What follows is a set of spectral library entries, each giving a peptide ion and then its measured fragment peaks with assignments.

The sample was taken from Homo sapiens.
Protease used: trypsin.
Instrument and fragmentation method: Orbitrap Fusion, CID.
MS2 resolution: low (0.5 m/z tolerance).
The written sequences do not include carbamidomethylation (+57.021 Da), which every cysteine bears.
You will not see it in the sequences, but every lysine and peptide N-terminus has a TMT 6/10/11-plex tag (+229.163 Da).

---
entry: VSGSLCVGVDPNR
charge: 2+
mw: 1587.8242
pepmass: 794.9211
mz: [1203.7,386.3,773.7,780.4,777.1,867.2,767.8,762.7,782.8,915.4,696.3,984.0,1430.6,786.4,960.4,759.3,885.3,1260.4,785.6,932.3,722.7,741.0,764.3,833.4,673.3,387.2,742.4,1088.4,746.1,872.5,433.4,749.3,1041.0,376.3,756.3,649.4,1121.2,843.4,765.4,369.2]
height: [100,45,30,27,22,17,16,14,12,11,10,10,8,8,8,7,7,7,7,7,6,6,6,6,6,5,5,5,5,5,5,5,5,4,4,4,4,4,4,4]
assignment: ["b10","y3",null,null,null,null,null,null,null,"b7-NH3",null,null,null,null,null,null,null,"y12",null,"b7",null,null,null,"b6","b5","y3 13C",null,"b9",null,null,null,null,null,null,"y7",null,null,null,null,"y3-NH3"]
Estimated confidence: high, 99%

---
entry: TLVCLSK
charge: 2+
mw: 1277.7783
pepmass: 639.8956
mz: [604.5,619.3,736.4,625.2,631.0,835.5,608.1,595.8,613.0,543.4,444.4,1121.4,948.5,463.4,617.8,1120.4,703.6,598.5,376.3,610.0,1124.6,576.5,1049.5,1123.4,610.9,331.3,586.3,1122.4,816.6,230.2,594.3,623.9,590.5,737.4,561.0,626.8,589.4,515.6,609.1,562.7]
height: [100,95,92,85,68,60,58,53,52,52,48,47,44,41,40,34,33,32,32,31,29,28,28,28,28,28,27,26,24,23,18,17,16,16,15,15,15,15,15,15]
assignment: [null,null,"y4",null,"precursor-H2O++","y5",null,null,null,"b3","b2",null,"y6","y2",null,null,null,null,"y1",null,null,"y3",null,null,null,"b1",null,null,"b5",null,null,null,null,"y4 13C",null,null,null,null,null,null]
Estimated confidence: high, 99%